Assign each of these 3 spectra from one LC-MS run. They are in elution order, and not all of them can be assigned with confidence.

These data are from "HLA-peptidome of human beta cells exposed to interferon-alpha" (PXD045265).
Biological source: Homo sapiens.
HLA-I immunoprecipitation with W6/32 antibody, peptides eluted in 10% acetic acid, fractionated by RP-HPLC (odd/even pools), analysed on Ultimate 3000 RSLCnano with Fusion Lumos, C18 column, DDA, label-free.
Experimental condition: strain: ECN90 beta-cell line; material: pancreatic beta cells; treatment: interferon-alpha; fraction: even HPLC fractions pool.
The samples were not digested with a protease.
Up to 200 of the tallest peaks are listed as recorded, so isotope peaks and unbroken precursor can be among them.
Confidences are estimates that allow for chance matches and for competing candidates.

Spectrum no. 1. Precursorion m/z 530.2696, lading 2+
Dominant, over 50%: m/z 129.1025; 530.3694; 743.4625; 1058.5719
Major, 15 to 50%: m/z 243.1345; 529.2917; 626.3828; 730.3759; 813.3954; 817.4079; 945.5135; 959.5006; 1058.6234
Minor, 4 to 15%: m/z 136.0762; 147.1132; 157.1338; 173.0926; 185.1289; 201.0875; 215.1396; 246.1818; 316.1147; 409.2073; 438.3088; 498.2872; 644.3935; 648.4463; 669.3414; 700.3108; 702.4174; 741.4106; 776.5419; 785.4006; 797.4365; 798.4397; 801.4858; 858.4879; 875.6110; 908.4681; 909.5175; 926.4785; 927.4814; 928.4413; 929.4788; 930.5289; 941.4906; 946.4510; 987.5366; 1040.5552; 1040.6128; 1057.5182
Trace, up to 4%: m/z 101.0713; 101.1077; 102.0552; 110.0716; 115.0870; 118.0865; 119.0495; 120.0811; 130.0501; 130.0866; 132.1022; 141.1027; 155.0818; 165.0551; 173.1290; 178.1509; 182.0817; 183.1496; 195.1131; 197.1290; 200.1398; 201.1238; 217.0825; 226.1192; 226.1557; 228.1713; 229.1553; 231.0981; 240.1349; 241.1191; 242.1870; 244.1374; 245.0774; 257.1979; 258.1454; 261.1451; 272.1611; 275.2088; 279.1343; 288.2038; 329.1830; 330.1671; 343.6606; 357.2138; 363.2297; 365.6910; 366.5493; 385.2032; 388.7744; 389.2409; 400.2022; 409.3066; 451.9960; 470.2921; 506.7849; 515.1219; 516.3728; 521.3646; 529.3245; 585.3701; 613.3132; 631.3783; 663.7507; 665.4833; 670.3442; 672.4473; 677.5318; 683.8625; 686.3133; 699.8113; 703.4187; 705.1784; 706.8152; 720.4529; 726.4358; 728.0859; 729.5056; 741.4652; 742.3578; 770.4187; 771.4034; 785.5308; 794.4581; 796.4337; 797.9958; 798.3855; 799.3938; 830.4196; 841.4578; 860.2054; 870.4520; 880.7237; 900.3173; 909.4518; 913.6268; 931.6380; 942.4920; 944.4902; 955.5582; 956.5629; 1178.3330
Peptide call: LESQNINEL (possible)
Interpreted peaks: 101.0713 [imm Q] | 102.0552 [imm E] | 132.1022 [y(1)] | 215.1396 [a(2)] | 243.1345 [b(2)] | 244.1374 [b(2) M+1] | 261.1451 [y(2)] | 330.1671 [b(3)] | 730.3759 [y(6)] | 771.4034 [a(7)] | 799.3938 [b(7)] | 817.4079 [y(7)] | 928.4413 [b(8)] | 946.4510 [y(8)]
Likely co-fragmented peptide: AIVKLFLKK (2+, m/z 530.37): 147.1132 [y(1)] | 185.1289 [b(2)] | 275.2088 [y(2)] | 648.4463 [y(5)] | 672.4473 [b(6)] | 776.5419 [y(6)] | 785.5308 [b(7)] | 875.6110 [y(7)] | 913.6268 [b(8)]

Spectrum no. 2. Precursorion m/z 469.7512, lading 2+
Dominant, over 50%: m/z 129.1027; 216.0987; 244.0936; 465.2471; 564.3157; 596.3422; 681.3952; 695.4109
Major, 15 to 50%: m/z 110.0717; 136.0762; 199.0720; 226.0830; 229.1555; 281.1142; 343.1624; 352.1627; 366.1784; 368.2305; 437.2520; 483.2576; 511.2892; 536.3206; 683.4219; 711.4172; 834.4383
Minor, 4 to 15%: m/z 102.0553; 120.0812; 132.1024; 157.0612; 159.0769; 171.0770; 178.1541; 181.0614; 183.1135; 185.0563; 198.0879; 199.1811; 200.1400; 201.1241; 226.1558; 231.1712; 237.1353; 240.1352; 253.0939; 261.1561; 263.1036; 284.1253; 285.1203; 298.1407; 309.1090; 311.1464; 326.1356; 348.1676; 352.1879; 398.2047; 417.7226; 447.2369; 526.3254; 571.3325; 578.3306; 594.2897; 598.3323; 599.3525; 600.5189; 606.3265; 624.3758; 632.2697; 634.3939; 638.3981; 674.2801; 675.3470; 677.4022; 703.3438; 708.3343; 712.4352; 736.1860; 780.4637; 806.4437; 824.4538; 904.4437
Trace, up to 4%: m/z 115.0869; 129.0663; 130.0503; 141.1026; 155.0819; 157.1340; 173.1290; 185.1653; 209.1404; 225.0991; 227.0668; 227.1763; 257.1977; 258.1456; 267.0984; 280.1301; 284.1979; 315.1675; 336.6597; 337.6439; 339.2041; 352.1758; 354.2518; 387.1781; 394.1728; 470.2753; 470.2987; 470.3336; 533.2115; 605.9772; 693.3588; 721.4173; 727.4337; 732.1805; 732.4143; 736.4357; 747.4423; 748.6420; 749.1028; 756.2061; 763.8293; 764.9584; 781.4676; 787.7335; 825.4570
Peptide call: NEVLDHVL (confident)
Interpreted peaks: 102.0553 [imm E] | 110.0717 [imm H] | 132.1024 [y(1)] | 209.1404 [int(HV-28)] | 216.0987 [a(2)] | 225.0991 [int(DH-28)] | 226.0830 [b(2)-18] | 227.0668 [b(2)-17] | 231.1712 [y(2)] | 237.1353 [int(HV)] | 244.0936 [b(2)] | 253.0939 [int(DH)] | 315.1675 [a(3)] | 326.1356 [b(3)-17] | 339.2041 [y(6)-18(2+)] | 343.1624 [b(3)] | 352.1627 [int(DHV)] | 366.1784 [int(LDH)] | 368.2305 [y(3)] | 465.2471 [y(4)-18] | 483.2576 [y(4)] | 578.3306 [y(5)-18] | 596.3422 [y(5)] | 677.4022 [y(6)-18] | 695.4109 [y(6)] | 708.3343 [b(6)] | 806.4437 [y(7)-18] | 824.4538 [y(7)] | 825.4570 [y(7) M+1]

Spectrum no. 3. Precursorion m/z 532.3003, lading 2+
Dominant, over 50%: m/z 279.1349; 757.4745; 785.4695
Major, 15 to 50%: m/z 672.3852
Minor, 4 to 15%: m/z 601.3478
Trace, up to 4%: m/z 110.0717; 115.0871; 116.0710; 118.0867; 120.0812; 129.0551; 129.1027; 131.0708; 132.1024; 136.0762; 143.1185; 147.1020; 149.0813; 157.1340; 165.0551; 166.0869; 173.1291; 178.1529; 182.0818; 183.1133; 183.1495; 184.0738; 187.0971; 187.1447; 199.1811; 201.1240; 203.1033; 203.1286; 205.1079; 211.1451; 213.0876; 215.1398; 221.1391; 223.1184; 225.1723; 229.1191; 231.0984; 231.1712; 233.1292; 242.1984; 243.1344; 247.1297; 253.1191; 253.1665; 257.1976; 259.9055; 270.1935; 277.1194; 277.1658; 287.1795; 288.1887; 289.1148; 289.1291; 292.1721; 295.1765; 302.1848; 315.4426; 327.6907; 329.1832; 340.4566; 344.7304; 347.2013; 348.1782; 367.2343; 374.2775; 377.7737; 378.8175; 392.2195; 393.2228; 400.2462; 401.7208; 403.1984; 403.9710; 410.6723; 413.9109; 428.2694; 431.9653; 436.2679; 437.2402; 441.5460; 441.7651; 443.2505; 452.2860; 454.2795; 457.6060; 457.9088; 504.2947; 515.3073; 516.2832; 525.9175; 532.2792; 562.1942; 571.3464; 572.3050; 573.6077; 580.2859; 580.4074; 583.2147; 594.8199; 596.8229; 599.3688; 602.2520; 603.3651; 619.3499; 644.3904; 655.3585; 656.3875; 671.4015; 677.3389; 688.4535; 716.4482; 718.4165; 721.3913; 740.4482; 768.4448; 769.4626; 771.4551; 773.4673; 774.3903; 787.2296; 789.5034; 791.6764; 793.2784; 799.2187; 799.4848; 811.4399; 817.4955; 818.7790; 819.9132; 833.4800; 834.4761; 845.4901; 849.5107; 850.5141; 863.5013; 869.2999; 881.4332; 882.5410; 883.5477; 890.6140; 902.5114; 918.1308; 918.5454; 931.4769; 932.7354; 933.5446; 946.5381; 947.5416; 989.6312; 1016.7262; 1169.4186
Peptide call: RLPSFAIPY (probable)
Interpreted peaks: 120.0812 [imm F] | 136.0762 [imm Y] | 182.0818 [y(1)] | 183.1495 [int(LP-28)] | 211.1451 [int(LP)] | 242.1984 [a(2)] | 253.1665 [b(2)-17] | 270.1935 [b(2)] | 279.1349 [y(2)] | 292.1721 [b(5)-18(2+)] | 327.6907 [b(6)-18(2+)] | 392.2195 [y(3)] | 393.2228 [y(3) M+1] | 403.1984 [int(PSFA)] | 436.2679 [b(4)-18] | 441.7651 [b(8)(2+)] | 454.2795 [b(4)] | 516.2832 [int(PSFAI)] | 601.3478 [b(5)] | 644.3904 [a(6)] | 655.3585 [b(6)-17] | 672.3852 [b(6)] | 757.4745 [a(7)] | 768.4448 [b(7)-17] | 785.4695 [b(7)]